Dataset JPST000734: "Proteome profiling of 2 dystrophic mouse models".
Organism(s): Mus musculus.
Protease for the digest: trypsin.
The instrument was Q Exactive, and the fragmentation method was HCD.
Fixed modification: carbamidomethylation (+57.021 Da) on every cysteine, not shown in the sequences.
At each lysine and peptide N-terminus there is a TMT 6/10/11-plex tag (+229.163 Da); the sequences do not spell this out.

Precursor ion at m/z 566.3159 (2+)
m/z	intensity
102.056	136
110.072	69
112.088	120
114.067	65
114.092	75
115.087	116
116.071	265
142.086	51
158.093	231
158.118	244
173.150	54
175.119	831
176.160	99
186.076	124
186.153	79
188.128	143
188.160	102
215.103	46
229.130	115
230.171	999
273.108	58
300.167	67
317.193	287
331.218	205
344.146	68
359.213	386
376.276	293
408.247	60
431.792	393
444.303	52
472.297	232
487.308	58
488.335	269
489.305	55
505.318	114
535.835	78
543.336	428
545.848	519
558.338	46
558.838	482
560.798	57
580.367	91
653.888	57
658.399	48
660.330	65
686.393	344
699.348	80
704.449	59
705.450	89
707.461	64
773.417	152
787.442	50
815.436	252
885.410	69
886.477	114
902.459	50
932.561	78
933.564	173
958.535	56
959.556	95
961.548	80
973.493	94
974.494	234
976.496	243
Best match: ELAE(me)EAAR (probable)
Molecular formula: C45[13C]4H83N12[15N]O17; Calculated monoisotopic mass: 1130.6134 Da; Error: +3.4 ppm; Intensity explained: 48%; Bond coverage: 7 of 7; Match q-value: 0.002; Taxon: Mus musculus; Neutral mass: 1130.617 Da
Ions assigned: imm(E) (102.056); imm(R-NH3) (112.088); y1-NH3 (158.093); y1 (175.119); y2-NH3 (229.130); intact tag (230.171); y3-NH3 (300.167); y3 (317.193); a1 (331.218); int(AE(me)E) (344.146); b1 (359.213); a2 (444.303); b2 (472.297); b3 (543.336); a4 (658.399); y6 (660.330); b4 (686.393); y7 (773.417); a5 (787.442); b5 (815.436); b6 (886.477)